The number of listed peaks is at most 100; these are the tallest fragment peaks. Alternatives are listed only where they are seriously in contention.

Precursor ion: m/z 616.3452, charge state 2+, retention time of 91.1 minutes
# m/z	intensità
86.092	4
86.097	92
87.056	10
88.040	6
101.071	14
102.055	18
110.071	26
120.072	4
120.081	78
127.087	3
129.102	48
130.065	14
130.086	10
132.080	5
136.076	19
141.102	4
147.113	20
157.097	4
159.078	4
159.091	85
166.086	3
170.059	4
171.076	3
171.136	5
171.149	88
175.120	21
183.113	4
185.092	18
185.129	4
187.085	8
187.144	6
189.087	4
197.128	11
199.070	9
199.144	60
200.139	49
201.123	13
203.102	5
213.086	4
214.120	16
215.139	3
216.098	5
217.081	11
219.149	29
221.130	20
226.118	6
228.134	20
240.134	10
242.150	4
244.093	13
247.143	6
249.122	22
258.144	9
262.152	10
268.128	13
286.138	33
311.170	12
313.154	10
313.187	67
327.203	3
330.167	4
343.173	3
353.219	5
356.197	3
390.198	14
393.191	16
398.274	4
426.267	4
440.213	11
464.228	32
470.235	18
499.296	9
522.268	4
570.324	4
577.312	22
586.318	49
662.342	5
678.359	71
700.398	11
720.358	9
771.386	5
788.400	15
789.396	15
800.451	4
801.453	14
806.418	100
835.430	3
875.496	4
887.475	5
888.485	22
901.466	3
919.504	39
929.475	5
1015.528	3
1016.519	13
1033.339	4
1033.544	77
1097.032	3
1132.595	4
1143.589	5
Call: VVNIQTIAMSR
Est. probability: 0.99
Molecular formula: C52H94N16O16S; Error: +0.3 ppm; Explained intensity: 51%; Backbone bonds with an ion: 9 of 10; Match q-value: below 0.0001; Residues whose order the peaks leave open: none
Peak annotations: imm(L/I) = 86.097, imm(N) = 87.056, imm(Q) = 101.071, a2 = 171.149, y1 = 175.120, int(IA) = 185.129, int(TI-CO) = 187.144, int(TI-H2O) = 197.128, b2 = 199.144, int(NI-CO) = 200.139, int(VN) = 214.120, int(TI) = 215.139, int(NI) = 228.134, int(IQ) = 242.150, y2 = 262.152, b3 = 313.187, int(VNI) = 327.203, y3 = 393.191, a4 = 398.274, b4 = 426.267, y4 = 464.228, y5 = 577.312, y6 = 678.359, y7-H2O = 788.400, y7-NH3 = 789.396, y7 = 806.418, y8 = 919.504, y9-H2O = 1015.528, y9-NH3 = 1016.519, y9 = 1033.544

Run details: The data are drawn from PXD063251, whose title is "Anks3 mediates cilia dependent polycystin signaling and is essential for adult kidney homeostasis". This one is from Mus musculus. Recorded for this sample: strain: Pkd1 flox/flox; Pax8rtTA; TetOCre; material: primary kidney cell culture; extract: anti-Anks3 immunoprecipitate, 75 kDa gel band. Enzyme used for proteolysis: trypsin. The mass spectrometer was Q Exactive Plus.